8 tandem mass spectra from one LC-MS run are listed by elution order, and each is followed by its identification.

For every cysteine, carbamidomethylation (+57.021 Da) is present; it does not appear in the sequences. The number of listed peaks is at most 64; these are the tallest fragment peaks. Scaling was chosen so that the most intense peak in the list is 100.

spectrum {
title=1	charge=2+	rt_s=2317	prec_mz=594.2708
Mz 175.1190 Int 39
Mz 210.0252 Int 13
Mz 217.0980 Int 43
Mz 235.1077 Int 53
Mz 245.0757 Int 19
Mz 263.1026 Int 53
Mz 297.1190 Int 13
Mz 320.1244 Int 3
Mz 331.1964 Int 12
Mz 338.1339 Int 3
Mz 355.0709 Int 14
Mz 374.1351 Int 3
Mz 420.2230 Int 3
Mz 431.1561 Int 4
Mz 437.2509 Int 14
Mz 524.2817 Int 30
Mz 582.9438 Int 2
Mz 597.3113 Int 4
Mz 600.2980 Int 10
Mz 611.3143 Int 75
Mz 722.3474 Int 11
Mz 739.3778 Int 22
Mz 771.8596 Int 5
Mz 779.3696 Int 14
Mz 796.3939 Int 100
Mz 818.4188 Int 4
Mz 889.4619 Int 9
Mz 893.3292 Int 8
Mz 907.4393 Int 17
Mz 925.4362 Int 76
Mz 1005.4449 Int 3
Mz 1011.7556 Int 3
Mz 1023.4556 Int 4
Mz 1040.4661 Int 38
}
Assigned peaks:
- y1 +R, 175.1190
- y3 +YV, 437.2509
- y4 +S, 524.2817
- y5 +S, 611.3143
- y6 +Q, 739.3778
- y7 +G, 796.3939
- y8 +E, 925.4362
- y9 +D, 1040.4661
- b2 +FD, 263.1026
- y3-17, 420.2230
- y6-17, 722.3474
- y7-17, 779.3696
- b3-18, 374.1351
- b4-18, 431.1561
- a2, 235.1077
- internal DE, 245.0757
- internal SSY-18, 320.1244
- internal SSY, 338.1339
Likeliest peptide: FDEGQSSYVR
Conf.: 99%
Modified residues: none
Precursor mass error: +1.3 ppm
Backbone bonds with an ion: 8 of 9
Residues the ladder does not order: Y8-V9

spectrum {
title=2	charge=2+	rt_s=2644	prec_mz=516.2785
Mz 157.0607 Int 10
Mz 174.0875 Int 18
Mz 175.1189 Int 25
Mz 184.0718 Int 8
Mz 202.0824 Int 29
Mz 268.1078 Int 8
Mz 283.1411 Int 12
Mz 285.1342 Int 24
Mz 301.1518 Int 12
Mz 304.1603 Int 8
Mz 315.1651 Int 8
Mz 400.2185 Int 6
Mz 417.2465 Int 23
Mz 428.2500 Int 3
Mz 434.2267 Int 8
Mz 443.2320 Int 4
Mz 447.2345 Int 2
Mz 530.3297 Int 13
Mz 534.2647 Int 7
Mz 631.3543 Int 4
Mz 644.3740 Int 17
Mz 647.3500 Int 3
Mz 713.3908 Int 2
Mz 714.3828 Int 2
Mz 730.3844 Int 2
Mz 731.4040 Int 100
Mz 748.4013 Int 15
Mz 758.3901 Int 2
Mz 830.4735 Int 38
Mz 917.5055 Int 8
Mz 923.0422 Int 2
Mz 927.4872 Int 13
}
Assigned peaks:
- y1 +R, 175.1189
- y2 +E, 304.1603
- y3 +I, 417.2465
- y4 +I, 530.3297
- y5 +N, 644.3740
- y6 +S, 731.4040
- y7 +V, 830.4735
- y8 +S, 917.5055
- b2 +NS, 202.0824
- b3 +V, 301.1518
- y3-17, 400.2185
- y6-18, 713.3908
- y6-17, 714.3828
- b2-18, 184.0718
- b3-18, 283.1411
- a2, 174.0875
- internal SNI, 315.1651
- internal SNII, 428.2500
Likeliest peptide: NSVSNIIER
Conf.: 99%
Modified residues: none
Precursor mass error: +1.7 ppm
Backbone bonds with an ion: 8 of 8
Protein: Apolipoprotein B-100 (apoba, A0A1S3SQ44)
Protein positions: 4082-4090
Residues the ladder does not order: none
Likely interfering peptide: FHTLSGWGK (2+, m/z 516.77): b2 285.1342, y4 447.2345, y5 534.2647, y6 647.3500, y7 748.4013

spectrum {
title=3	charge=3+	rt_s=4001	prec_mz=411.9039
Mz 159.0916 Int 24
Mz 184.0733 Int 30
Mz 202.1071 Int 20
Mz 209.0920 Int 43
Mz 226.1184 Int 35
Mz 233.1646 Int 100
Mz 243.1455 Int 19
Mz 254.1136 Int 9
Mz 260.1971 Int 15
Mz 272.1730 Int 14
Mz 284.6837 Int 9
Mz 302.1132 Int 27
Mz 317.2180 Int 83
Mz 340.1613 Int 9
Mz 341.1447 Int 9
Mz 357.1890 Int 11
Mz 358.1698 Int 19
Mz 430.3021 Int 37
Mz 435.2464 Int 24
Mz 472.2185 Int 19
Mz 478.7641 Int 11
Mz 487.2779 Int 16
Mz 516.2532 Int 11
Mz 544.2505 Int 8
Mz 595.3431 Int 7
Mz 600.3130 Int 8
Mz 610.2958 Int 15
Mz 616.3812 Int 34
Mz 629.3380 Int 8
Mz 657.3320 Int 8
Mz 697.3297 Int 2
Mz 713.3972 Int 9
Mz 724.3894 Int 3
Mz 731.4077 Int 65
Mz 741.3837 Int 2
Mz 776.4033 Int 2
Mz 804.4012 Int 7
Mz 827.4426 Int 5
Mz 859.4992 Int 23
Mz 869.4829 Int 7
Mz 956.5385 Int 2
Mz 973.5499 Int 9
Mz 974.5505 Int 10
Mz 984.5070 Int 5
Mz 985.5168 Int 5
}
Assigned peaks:
- y2 +IK, 260.1971
- y3 +G, 317.2180
- y4 +I, 430.3021
- y5 +W, 616.3812
- y6 +D, 731.4077
- y7 +K, 859.4992
- y8 +N, 973.5499
- y8^2+, 487.2779
- b6, 804.4012
- y6-18, 713.3972
- y8-17^2+, 478.7641
- b2-18, 243.1455
- b3-18, 357.1890
- b5-18, 600.3130
- a2, 233.1646
- a6, 776.4033
- internal DW, 302.1132
- internal NKD, 358.1698
- internal DWIG, 472.2185
- internal NKDW, 544.2505
- immonium W, 159.0916
- y8 iso1, 974.5505
Likeliest peptide: FINKDWIGIK
Conf.: 99%
Modified residues: none
Precursor mass error: -1.5 ppm
Backbone bonds with an ion: 7 of 9
Protein: Vitronectin (LOC106581031, A0A1S3NSE7)
Protein positions: 421-430
Residues the ladder does not order: F1-I2, I9-K10

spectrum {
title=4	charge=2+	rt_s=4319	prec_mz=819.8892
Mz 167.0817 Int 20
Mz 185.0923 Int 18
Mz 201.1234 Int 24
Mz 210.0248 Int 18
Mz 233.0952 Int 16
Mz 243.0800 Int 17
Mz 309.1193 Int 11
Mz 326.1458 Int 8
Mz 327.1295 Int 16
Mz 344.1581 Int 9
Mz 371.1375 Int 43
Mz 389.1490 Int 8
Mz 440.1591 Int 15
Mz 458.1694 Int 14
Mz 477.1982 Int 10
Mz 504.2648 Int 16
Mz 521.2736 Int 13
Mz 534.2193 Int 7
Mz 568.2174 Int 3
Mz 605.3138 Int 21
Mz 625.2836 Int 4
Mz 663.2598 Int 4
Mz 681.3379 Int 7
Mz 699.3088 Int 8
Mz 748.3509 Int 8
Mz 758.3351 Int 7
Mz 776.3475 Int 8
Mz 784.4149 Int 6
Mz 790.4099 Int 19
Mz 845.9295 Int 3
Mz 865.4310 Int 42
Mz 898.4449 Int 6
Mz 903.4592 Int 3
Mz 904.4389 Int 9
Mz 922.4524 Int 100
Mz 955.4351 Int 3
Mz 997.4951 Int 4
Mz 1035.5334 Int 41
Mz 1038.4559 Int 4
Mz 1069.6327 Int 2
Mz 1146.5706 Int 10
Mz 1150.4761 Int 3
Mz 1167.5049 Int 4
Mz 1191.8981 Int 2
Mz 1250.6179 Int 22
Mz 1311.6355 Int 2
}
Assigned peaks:
- y4, 504.2648
- y5 +T, 605.3138
- y7 +PY, 865.4310
- y8 +G, 922.4524
- y9 +L, 1035.5334
- y11 +SQ, 1250.6179
- b3 +EMQ, 389.1490
- y8-18, 904.4389
- y10-17, 1146.5706
- y12-17^2+, 681.3379
- b2-18, 243.0800
- b3-18, 371.1375
- b4-18, 458.1694
- b6-18, 699.3088
- a2, 233.0952
- internal QSQ-18, 326.1458
- internal QSQ, 344.1581
- internal PYTD, 477.1982
Likeliest peptide: EMQSQLGPYTDELK
Conf.: 90%
Modified residues: none
Precursor mass error: +1.9 ppm
Backbone bonds with an ion: 6 of 13
Residues the ladder does not order: E1-Q3, S4-Q5, P8-Y9, D11-K14

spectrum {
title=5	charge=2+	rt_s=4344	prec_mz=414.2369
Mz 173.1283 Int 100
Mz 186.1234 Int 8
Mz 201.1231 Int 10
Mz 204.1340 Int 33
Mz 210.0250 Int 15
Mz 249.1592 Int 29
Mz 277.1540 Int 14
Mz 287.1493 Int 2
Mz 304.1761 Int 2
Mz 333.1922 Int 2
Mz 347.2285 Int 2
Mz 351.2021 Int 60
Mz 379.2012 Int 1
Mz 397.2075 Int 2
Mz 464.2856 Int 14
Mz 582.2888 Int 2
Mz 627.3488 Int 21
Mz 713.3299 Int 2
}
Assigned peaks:
- y2 +GK, 204.1340
- y3 +F, 351.2021
- y4 +I, 464.2856
- y5 +Y, 627.3488
- b2 +SL, 201.1231
- y2-18, 186.1234
- y3-18, 333.1922
- a2, 173.1283
- internal LY-28, 249.1592
- internal LY, 277.1540
Likeliest peptide: SLYIFGK
Conf.: 99%
Modified residues: none
Precursor mass error: +0.4 ppm
Backbone bonds with an ion: 4 of 6
Protein: Saxitoxin and tetrodotoxin-binding protein 2 (LOC106604696, A0A1S3RTD1)
Protein positions: 141-147
Residues the ladder does not order: S1-L2, G6-K7

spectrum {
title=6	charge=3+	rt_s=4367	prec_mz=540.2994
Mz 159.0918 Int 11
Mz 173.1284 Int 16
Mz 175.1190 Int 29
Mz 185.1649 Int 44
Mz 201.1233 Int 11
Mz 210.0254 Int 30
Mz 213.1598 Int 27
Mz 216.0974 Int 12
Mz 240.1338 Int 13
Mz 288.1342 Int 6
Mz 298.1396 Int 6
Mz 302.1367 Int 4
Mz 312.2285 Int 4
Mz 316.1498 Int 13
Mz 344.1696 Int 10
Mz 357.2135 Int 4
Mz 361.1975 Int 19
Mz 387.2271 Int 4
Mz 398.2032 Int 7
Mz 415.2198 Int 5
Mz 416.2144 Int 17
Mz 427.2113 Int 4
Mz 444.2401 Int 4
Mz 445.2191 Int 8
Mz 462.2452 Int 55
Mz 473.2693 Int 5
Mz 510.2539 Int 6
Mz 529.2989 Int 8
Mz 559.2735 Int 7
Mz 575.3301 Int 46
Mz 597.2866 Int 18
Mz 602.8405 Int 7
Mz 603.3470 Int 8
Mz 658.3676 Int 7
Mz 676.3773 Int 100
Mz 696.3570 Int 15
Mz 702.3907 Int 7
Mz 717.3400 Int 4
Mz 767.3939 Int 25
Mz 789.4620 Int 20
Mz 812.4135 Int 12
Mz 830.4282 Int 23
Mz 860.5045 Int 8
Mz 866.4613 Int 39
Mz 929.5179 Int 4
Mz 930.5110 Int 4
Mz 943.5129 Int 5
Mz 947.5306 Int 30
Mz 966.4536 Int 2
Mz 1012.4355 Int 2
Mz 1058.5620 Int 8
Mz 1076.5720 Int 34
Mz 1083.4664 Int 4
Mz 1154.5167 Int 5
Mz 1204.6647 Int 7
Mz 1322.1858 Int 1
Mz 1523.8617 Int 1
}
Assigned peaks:
- y1 +R, 175.1190
- y2 +W, 361.1975
- y3 +T, 462.2452
- y4 +L, 575.3301
- y5 +T, 676.3773
- y6 +I, 789.4620
- y7 +A, 860.5045
- y8 +S, 947.5306
- y9 +E, 1076.5720
- y10 +K, 1204.6647
- y10^2+, 602.8405
- b2 +IS, 201.1233
- b3 +D, 316.1498
- b4 +V, 415.2198
- b8, 830.4282
- b9 +I, 943.5129
- y2-17, 344.1696
- y3-18, 444.2401
- y3-17, 445.2191
- y5-18, 658.3676
- y8-18, 929.5179
- y8-17, 930.5110
- y9-18, 1058.5620
- b3-18, 298.1396
- b8-18, 812.4135
- a2, 173.1284
- a4, 387.2271
- internal TW, 288.1342
- internal SDV, 302.1367
- internal VKE, 357.2135
- internal KESA, 416.2144
- immonium W, 159.0918
- y10^2+ iso1, 603.3470
Likeliest peptide: ISDVKESAITLTWR
Conf.: 99%
Modified residues: none
Precursor mass error: +2.3 ppm
Backbone bonds with an ion: 12 of 13
Residues the ladder does not order: I1-S2

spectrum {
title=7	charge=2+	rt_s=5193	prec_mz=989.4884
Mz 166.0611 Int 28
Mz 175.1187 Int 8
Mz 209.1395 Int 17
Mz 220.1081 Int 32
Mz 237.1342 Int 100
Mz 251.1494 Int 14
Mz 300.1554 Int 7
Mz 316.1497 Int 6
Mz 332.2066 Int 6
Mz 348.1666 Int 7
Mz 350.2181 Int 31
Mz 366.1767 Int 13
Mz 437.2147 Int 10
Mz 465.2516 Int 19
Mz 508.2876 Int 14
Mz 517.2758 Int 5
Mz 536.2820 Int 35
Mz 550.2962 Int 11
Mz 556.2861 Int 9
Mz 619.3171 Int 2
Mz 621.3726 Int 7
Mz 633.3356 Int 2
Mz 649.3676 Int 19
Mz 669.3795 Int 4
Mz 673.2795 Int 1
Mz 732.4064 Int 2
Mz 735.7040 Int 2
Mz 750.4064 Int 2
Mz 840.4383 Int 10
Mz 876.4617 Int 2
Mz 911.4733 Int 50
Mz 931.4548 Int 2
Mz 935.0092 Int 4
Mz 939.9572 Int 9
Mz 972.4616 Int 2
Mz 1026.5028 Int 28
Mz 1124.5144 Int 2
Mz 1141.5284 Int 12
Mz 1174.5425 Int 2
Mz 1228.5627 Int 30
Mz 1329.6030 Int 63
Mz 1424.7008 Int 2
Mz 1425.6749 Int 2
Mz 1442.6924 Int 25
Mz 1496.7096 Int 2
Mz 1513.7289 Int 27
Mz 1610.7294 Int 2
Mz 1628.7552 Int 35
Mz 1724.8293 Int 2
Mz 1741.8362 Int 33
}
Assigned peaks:
- y1 +R, 175.1187
- y4 +YAF, 556.2861
- y5 +I, 669.3795
- y7 +GN, 840.4383
- y8 +A, 911.4733
- y9 +D, 1026.5028
- y10 +D, 1141.5284
- y11 +S, 1228.5627
- y12 +T, 1329.6030
- y13 +I, 1442.6924
- y14 +A, 1513.7289
- y15 +D, 1628.7552
- y16 +L, 1741.8362
- y17^2+ +H, 939.9572
- b2 +VH, 237.1342
- b3 +L, 350.2181
- b4 +D, 465.2516
- b5 +A, 536.2820
- b6 +I, 649.3676
- b7 +T, 750.4064
- y10-17, 1124.5144
- y13-17, 1425.6749
- y14-17, 1496.7096
- y15-18, 1610.7294
- y16-17, 1724.8293
- b3-18, 332.2066
- b7-18, 732.4064
- a2, 209.1395
- a5, 508.2876
- a6, 621.3726
- internal HL, 251.1494
- internal LDA, 300.1554
- internal HLD, 366.1767
- internal HLDA, 437.2147
Likeliest peptide: VHLDAITSDDAGNIYAFR
Conf.: 99%
Modified residues: none
Precursor mass error: +1.5 ppm
Backbone bonds with an ion: 14 of 17
Protein: Hemopexin (hpxa, A0A1S3PQV6)
Protein positions: 262-279
Residues the ladder does not order: G12-N13, Y15-F17

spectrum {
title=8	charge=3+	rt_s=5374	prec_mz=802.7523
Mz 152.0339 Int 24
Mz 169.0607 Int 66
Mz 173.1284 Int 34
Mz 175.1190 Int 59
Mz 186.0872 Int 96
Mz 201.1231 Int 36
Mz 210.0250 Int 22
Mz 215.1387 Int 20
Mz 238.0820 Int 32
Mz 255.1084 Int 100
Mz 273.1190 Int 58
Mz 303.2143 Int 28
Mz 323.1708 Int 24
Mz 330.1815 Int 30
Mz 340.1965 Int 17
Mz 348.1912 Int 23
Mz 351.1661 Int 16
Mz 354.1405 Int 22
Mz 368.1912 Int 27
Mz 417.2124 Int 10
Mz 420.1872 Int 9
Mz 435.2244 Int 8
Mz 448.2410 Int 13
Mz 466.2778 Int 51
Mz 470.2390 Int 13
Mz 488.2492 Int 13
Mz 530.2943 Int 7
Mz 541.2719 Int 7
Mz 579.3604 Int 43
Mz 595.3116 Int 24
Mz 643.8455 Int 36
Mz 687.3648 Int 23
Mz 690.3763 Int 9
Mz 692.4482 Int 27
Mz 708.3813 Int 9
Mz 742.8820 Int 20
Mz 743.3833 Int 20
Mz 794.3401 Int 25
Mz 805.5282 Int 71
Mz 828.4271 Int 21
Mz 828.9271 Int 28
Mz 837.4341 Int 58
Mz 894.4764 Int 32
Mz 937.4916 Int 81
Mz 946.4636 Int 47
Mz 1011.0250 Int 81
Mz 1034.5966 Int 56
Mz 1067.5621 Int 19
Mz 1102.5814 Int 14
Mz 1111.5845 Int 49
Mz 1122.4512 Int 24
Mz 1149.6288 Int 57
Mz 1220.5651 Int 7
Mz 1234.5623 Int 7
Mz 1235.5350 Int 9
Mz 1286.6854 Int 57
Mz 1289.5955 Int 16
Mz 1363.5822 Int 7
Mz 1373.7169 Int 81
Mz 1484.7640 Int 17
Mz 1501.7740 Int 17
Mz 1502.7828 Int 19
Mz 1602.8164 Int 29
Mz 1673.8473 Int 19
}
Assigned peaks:
- y1 +R, 175.1190
- y2 +K, 303.2143
- y3 +Y, 466.2778
- y4 +L, 579.3604
- y5 +L, 692.4482
- y6 +L, 805.5282
- y8 +ND, 1034.5966
- y9 +D, 1149.6288
- y10 +H, 1286.6854
- y10^2+, 643.8455
- y11 +S, 1373.7169
- y11^2+, 687.3648
- y12 +Q, 1501.7740
- y13 +T, 1602.8164
- y14 +A, 1673.8473
- y14^2+, 837.4341
- y16^2+ +SL, 937.4916
- y17^2+ +F, 1011.0250
- y18^2+ +L, 1067.5621
- b2 +GQ, 186.0872
- b3 +S, 273.1190
- y12-17^2+, 742.8820
- y14-18^2+, 828.4271
- y14-17^2+, 828.9271
- b2-17, 169.0607
- b3-18, 255.1084
- b4-18, 368.1912
- internal SL-28, 173.1284
- internal SL, 201.1231
- internal SLF-18, 330.1815
- internal SLF, 348.1912
- internal SLFS, 435.2244
- y12-17^2+ iso1, 743.3833
- y12 iso1, 1502.7828
Likeliest peptide: GQSLFSLATQSHDNDLLLYKR
Conf.: 99%
Modified residues: none
Precursor mass error: +0.5 ppm
Backbone bonds with an ion: 17 of 20
Residues the ladder does not order: G1-Q2, S6-L7, N14-D15

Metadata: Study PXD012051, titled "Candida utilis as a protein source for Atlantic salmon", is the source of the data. The sample originates from Salmo salar. The sample: material: blood plasma. Proteins were proteolysed with trypsin. Measured on Q Exactive.